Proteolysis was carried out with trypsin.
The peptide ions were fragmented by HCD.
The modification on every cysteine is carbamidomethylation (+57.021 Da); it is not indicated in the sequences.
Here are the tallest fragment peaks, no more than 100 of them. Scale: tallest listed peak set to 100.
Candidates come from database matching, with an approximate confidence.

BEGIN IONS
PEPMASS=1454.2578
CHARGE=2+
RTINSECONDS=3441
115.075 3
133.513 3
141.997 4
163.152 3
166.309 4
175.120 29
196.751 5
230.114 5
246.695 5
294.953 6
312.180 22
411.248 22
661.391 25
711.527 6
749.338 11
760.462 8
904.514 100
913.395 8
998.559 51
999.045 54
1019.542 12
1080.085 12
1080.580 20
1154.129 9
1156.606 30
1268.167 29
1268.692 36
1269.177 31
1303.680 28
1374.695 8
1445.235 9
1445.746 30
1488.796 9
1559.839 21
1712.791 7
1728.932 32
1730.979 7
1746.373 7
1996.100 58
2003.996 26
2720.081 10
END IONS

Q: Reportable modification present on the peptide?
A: No, none.

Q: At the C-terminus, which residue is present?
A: R, arginine.

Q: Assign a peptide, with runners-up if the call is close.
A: VASDTQFYPGLGLALAFHDGSVHIVHR
Probability: 0.98

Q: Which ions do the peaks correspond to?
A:
904.514	y8
1996.100	y19
998.559	y19^2
1728.932	y16
1445.746	prec-NH3^2
1156.606	y10
1268.167	y23^2
175.120	y1
1303.680	y11
2003.996	b19
661.391	y5
411.248	y3
312.180	y2
1080.580	y20^2 isotope
1019.542	y9
1080.085	y20^2
1445.235	prec-H2O^2
1374.695	y12
760.462	y6
230.114	int(TQ)

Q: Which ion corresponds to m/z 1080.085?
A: The peak at m/z 1080.085 belongs to y20^2, i.e. the last 20 residues (YPGLGLALAFHDGSVHIVHR), charge 2+.